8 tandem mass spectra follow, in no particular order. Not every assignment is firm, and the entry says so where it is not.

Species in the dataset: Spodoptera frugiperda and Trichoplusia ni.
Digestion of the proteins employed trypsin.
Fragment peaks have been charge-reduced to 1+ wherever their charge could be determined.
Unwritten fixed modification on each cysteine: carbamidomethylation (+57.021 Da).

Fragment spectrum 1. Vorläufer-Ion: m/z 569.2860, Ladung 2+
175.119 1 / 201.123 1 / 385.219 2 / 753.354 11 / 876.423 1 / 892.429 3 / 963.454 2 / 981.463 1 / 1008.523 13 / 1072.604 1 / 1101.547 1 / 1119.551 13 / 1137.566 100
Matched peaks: 175.119 is y(1) +R, 753.354 is y(7), 1008.523 is y(9) +VR, 385.219 is b(3) +EVR, 876.423 is b(8), 963.454 is b(9) +S, 892.429 is y(8)-NH3, 201.123 is a(2), 1137.566 is precursor
Peptide call: EVRPSYSGSR
Conf.: probable

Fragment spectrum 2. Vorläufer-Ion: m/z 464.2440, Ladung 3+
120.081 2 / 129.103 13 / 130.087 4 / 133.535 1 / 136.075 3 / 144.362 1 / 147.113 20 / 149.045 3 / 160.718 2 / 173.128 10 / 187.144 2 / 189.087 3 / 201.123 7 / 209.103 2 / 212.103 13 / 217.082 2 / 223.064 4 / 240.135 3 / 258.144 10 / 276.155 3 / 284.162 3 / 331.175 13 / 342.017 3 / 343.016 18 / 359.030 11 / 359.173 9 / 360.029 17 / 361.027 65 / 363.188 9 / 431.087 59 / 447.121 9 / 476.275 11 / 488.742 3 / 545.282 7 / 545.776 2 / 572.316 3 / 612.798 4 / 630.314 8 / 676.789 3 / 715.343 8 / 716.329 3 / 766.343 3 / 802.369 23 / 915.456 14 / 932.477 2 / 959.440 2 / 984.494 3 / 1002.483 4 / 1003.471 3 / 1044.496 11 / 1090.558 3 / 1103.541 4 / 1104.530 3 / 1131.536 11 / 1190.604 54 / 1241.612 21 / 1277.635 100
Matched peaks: 147.113 is y(1) +K, 276.155 is y(2) +E, 363.188 is y(3) +S, 476.275 is y(4) +L, 488.742 is y(8)^2, 545.282 is y(9)^2 +L, 1190.604 is y(10) +T, 1277.635 is y(11) +S, 201.123 is b(2) +LS, 915.456 is b(8), 129.103 is y(1)-H2O, 130.087 is y(1)-NH3, 258.144 is y(2)-H2O, 959.440 is y(8)-NH3, 630.314 is y(11)-H2O^2, 284.162 is b(3)-H2O, 173.128 is a(2), 189.087 is internal ST, 217.082 is internal SE
Peptide call: LSTLNRDDLSEK
Conf.: confident

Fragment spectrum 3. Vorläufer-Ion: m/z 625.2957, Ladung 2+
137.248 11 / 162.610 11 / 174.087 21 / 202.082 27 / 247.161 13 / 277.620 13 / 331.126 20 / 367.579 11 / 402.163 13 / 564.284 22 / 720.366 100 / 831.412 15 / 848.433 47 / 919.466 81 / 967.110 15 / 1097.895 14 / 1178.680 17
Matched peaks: 564.284 is y(5), 720.366 is y(7) +GV, 848.433 is y(8) +Q, 919.466 is y(9) +A, 202.082 is b(2) +NS, 331.126 is b(3) +E, 402.163 is b(4) +A, 831.412 is y(8)-NH3, 174.087 is a(2)
Peptide call: NSEAQGVNMTAK
Conf.: probable

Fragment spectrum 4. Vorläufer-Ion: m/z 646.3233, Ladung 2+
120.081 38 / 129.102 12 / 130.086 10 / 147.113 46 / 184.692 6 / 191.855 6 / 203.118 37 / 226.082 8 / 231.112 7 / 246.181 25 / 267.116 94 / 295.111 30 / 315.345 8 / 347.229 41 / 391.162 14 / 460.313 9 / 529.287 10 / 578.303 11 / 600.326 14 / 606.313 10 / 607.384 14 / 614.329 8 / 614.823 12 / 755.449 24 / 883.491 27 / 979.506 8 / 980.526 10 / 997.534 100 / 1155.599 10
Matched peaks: 147.113 is y(1) +K, 246.181 is y(2) +V, 347.229 is y(3) +T, 460.313 is y(4) +L, 607.384 is y(5) +F, 883.491 is y(7) +EF, 997.534 is y(8) +N, 295.111 is b(2) +M(+15.99)F, 129.102 is y(1)-H2O, 130.086 is y(1)-NH3, 231.112 is b(2)-CH4SO, 267.116 is a(2), 391.162 is internal FNE, 120.081 is imm F
Peptide call: M(+15.99)FNEFFLTVK
Conf.: confident

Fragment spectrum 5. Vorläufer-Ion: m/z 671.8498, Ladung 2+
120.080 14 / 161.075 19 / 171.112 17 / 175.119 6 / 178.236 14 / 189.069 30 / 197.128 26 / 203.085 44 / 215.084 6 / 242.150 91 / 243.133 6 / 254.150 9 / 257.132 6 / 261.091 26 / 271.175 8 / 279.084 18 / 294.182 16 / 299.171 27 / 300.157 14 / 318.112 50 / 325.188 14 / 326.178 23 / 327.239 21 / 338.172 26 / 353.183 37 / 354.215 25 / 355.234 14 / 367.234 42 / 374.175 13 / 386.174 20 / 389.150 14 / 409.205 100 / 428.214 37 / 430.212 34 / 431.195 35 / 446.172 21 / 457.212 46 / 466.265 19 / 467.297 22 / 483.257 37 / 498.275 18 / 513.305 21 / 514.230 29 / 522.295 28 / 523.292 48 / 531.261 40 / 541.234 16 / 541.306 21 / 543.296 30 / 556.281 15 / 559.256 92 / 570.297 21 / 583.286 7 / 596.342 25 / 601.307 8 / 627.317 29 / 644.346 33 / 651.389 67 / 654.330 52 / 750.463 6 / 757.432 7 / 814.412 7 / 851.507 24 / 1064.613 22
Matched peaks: 294.182 is y(2) +FK, 651.389 is y(5) +PFL, 750.463 is y(6) +V, 851.507 is y(7) +T, 1064.613 is y(9) +NV, 279.084 is b(2) +M(+15.99)M, 215.084 is b(2)-CH4SO, 120.080 is imm F
Peptide call: M(+15.99)MNVTVPFLFK
Conf.: possible
Alternative assignments: MM(+15.99)NVTVPFLFK, possible
The peaks do not settle the modification site.

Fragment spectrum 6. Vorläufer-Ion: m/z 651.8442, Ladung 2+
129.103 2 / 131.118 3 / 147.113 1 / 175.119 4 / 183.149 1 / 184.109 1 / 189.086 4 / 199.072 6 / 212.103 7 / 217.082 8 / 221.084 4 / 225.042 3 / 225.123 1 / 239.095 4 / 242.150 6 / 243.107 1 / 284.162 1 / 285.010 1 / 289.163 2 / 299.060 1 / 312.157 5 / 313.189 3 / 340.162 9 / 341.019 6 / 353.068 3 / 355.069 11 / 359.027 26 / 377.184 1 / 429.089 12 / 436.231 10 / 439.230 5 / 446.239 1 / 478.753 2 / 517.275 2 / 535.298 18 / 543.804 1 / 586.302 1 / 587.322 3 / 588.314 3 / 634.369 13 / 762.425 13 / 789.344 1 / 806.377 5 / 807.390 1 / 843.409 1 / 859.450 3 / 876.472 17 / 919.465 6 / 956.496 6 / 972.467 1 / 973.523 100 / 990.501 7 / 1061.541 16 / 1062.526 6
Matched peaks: 175.119 is y(1) +R, 289.163 is y(2) +N, 436.231 is y(3) +F, 535.298 is y(4) +V, 634.369 is y(5) +V, 762.425 is y(6) +Q, 876.472 is y(7) +N, 973.523 is y(8) +P, 543.804 is y(9)^2 +L, 217.082 is b(2) +DT, 859.450 is y(7)-NH3, 956.496 is y(8)-NH3, 478.753 is y(8)-NH3^2, 199.072 is b(2)-H2O, 312.157 is b(3)-H2O, 189.086 is a(2), 184.109 is internal PN-CO, 212.103 is internal PN, 243.107 is internal NQ, 340.162 is internal PNQ, 439.230 is internal PNQV
Peptide call: DTLPNQVVFNR
Conf.: confident

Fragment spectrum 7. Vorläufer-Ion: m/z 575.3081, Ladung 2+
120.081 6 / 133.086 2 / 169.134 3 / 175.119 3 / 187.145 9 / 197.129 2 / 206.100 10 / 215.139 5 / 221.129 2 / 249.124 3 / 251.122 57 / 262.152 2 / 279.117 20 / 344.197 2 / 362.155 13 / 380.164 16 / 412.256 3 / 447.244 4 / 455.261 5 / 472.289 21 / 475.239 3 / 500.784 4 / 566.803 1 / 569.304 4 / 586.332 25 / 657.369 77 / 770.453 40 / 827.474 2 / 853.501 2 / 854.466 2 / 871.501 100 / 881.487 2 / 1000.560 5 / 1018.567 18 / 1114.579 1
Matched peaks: 175.119 is y(1) +R, 262.152 is y(2) +S, 472.289 is y(4) +PL, 586.332 is y(5) +N, 657.369 is y(6) +A, 770.453 is y(7) +I, 871.501 is y(8) +T, 1018.567 is y(9) +F, 279.117 is b(2) +MF, 380.164 is b(3) +T, 455.261 is y(4)-NH3, 569.304 is y(5)-NH3, 1000.560 is y(9)-H2O, 500.784 is y(9)-H2O^2, 362.155 is b(3)-H2O, 475.239 is b(4)-H2O, 251.122 is a(2), 187.145 is internal TI-CO, 197.129 is internal TI-H2O, 215.139 is internal TI, 221.129 is internal FT-CO, 249.124 is internal FT, 120.081 is imm F
Peptide call: MFTIANPLSR
Conf.: confident

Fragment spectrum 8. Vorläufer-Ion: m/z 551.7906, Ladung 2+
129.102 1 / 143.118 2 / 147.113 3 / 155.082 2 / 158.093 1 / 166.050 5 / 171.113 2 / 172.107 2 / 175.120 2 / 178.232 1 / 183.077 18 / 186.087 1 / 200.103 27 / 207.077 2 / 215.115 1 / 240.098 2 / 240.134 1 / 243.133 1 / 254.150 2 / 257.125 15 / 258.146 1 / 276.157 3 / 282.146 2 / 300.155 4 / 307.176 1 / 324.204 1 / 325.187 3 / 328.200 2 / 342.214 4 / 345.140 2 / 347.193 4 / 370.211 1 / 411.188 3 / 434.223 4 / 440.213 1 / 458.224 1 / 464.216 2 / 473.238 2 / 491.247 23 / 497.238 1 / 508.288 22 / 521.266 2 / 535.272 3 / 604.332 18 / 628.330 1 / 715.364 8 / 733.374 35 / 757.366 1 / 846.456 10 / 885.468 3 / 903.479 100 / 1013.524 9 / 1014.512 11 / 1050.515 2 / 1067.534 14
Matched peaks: 147.113 is y(1) +K, 276.157 is y(2) +E, 347.193 is y(3) +A, 434.223 is y(4) +S, 491.247 is y(5) +G, 604.332 is y(6) +I, 733.374 is y(7) +E, 846.456 is y(8) +I, 903.479 is y(9) +G, 200.103 is b(2) +AQ, 257.125 is b(3) +G, 370.211 is b(4) +I, 129.102 is y(1)-H2O, 258.146 is y(2)-H2O, 473.238 is y(5)-H2O, 715.364 is y(7)-H2O, 885.468 is y(9)-H2O, 1013.524 is y(10)-H2O, 1014.512 is y(10)-NH3, 183.077 is b(2)-NH3, 240.098 is b(3)-NH3, 172.107 is a(2), 342.214 is a(4), 143.118 is internal GI-CO, 158.093 is internal QG-CO, 171.113 is internal GI, 186.087 is internal QG, 243.133 is internal IE, 282.146 is internal GIE-H2O, 300.155 is internal GIE, 345.140 is internal GSAE
Peptide call: AQGIEIGSAEK
Conf.: confident